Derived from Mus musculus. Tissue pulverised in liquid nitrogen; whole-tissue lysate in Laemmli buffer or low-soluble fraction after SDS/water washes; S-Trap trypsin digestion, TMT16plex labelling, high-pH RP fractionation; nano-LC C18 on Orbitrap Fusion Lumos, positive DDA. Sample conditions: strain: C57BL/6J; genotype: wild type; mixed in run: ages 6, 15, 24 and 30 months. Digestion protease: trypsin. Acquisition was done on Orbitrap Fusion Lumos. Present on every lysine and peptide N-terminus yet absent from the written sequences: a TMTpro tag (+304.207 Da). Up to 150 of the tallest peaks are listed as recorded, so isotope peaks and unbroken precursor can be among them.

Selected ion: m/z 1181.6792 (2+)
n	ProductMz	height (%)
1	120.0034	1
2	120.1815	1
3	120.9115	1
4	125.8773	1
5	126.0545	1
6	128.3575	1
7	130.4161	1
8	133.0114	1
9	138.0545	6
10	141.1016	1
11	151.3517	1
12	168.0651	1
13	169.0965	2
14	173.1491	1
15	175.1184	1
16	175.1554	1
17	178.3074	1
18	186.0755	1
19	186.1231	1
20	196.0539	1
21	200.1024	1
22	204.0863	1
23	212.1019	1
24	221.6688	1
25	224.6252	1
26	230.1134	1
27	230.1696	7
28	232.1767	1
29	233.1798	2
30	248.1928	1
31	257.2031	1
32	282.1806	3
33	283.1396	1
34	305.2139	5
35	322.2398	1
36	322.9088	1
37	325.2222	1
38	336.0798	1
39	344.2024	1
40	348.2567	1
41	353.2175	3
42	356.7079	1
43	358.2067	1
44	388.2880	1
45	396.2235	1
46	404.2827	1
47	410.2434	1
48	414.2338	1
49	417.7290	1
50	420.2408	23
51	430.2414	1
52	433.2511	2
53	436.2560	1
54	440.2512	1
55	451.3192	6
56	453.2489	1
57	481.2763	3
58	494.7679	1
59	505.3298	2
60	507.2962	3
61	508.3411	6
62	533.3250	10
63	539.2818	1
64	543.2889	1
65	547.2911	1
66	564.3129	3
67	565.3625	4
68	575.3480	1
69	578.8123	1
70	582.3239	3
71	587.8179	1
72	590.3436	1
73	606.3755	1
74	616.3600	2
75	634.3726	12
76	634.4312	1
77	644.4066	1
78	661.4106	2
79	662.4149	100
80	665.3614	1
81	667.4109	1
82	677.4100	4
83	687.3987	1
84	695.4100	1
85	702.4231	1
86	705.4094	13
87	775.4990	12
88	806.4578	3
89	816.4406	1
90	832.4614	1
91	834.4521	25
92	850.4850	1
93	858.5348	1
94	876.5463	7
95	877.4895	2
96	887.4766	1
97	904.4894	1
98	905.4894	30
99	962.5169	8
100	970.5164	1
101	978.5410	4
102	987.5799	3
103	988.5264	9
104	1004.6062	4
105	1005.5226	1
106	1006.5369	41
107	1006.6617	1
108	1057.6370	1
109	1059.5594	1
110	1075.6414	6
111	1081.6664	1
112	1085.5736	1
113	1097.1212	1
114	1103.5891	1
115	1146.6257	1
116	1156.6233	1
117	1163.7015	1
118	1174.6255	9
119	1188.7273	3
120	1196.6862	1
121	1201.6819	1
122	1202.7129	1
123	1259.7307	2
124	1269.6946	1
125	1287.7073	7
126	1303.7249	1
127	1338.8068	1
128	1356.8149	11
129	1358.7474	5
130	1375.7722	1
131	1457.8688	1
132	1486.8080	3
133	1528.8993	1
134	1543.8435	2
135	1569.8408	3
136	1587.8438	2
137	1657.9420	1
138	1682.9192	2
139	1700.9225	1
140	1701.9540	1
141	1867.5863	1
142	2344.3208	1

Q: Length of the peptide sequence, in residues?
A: 18 residues long.

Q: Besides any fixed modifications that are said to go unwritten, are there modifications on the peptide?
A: No modification to report.

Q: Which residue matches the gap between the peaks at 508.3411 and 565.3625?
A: That is a gap of 57.0214, so it matches glycine (G) (residue mass 57.0215).

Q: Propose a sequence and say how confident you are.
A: DITAEATPALAQTLPGGK
Match confidence: very strong

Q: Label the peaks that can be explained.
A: y4 (662.4149), b7 (1006.5369), b6 (905.4894), b5 (834.4521), b1 (420.2408), b4 (705.4094), b3 (634.3726), y5 (775.4990), y11 (1356.8149), b2 (533.3250), b9 (1174.6255), b7-H2O (988.5264), y6 (876.5463), b10 (1287.7073), y2 (508.3411), y1 (451.3192), y8 (1075.6414), b11 (1358.7474), tag ion (305.2139), y7 (1004.6062), a7 (978.5410), a4 (677.4100), y3 (565.3625), a5 (806.4578), internal PALAQ (481.2763), y9 (1188.7273), y7-NH3 (987.5799), b12 (1486.8080), b13-H2O (1569.8408), internal PALAQT (582.3239), internal PALA (353.2175), internal PAL (282.1806), internal PA (169.0965), a2 (505.3298), b13 (1587.8438), b14-H2O (1682.9192), b3-H2O (616.3600), a6 (877.4895), b5-H2O (816.4406), b4-H2O (687.3987), y13 (1528.8993), y6-H2O (858.5348), y12 (1457.8688), b14 (1700.9225), a3 (606.3755), b6-H2O (887.4766), b9-H2O (1156.6233), y14 (1657.9420), y4-H2O (644.4066), y11-H2O (1338.8068), b10-H2O (1269.6946), internal PA-CO (141.1016), b8 (1103.5891), b8-H2O (1085.5736), y8-H2O (1057.6370), a9 (1146.6257), internal LAQT (414.2338), internal PGG (212.1019), internal QTLP (440.2512), internal QT (230.1134), internal AQ (200.1024)

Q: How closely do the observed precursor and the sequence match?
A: Theoretical m/z 1181.6773; mass error +1.6 ppm.

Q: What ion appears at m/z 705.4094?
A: Assignment for m/z 705.4094: b4, i.e. the first 4 residues (DITA), charge 1+.